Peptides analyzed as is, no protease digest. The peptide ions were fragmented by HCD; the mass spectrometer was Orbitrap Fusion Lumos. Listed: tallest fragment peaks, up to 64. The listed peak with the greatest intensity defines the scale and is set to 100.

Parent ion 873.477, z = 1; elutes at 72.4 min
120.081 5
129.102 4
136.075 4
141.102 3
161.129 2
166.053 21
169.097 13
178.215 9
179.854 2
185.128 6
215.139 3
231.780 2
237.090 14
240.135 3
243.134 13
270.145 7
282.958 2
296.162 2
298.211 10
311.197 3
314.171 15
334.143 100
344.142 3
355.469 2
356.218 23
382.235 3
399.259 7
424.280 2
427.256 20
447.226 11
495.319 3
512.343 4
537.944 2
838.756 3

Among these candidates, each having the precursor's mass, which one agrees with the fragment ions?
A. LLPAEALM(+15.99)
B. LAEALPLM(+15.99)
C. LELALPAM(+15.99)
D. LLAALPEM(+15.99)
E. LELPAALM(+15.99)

C, peptide LELALPAM(+15.99). For the b and y ions, the match counts are 1 for A, 3 for B, 7 for C, 2 for D and 3 for E.

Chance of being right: 99%
Labelled peaks: {"141.102": "int PA-CO", "166.053": "y1+", "169.097": "int PA", "185.128": "int LA", "215.139": "a2+", "237.090": "y2+", "243.134": "b2+", "270.145": "y3-CH4SO+", "296.162": "int ELA-H2O", "298.211": "int LAL", "314.171": "int ELA", "334.143": "y3+", "356.218": "b3+", "399.259": "a4+", "427.256": "b4+", "447.226": "y4+"}